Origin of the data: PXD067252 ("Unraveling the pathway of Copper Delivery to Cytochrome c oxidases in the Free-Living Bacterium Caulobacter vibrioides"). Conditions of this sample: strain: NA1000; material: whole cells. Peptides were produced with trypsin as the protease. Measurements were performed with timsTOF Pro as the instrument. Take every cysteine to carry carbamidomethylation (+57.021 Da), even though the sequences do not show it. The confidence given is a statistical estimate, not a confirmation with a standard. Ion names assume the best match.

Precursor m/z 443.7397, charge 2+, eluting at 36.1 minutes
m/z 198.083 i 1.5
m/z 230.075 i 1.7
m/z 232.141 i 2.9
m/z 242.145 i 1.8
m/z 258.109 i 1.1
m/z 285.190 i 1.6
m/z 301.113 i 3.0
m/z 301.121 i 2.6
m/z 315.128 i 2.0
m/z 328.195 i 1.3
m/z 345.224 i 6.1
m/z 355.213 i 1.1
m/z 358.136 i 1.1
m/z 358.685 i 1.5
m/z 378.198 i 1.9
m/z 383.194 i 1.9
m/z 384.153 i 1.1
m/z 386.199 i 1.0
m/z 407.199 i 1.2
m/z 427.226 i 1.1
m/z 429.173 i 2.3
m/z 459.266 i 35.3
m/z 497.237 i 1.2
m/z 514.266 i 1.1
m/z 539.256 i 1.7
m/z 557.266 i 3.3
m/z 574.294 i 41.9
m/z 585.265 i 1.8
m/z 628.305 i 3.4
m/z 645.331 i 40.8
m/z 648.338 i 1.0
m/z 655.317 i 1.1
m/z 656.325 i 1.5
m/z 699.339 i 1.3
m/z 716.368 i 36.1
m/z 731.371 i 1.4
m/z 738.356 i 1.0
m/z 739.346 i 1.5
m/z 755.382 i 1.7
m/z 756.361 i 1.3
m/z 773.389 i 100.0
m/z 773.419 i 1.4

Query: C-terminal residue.
R, arginine.

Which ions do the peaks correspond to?
int(DN) = 230.075 | y(2) = 232.141 | int(AAD) = 258.109 | int(ADN) = 301.113 | int(GAAD) = 315.128 | y(3)-NH3 = 328.195 | y(3) = 345.224 | y(7)^2 = 358.685 | y(4) = 459.266 | y(5)-NH3 = 557.266 | y(5) = 574.294 | y(6)-NH3 = 628.305 | y(6) = 645.331 | y(7)-NH3 = 699.339 | y(7) = 716.368 | y(8)-H2O = 755.382 | y(8)-NH3 = 756.361 | y(8) = 773.389

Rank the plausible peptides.
1. LGAADNLGR	99%

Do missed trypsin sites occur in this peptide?
None present.

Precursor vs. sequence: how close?
The calculated m/z is 443.7407, so the error is -2.2 ppm.

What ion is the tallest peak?
m/z 773.389 = y(8); the last 8 residues (GAADNLGR), charge 1+.

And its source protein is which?
Protein GrpE (grpE, B8GXP4), residues 70 to 78.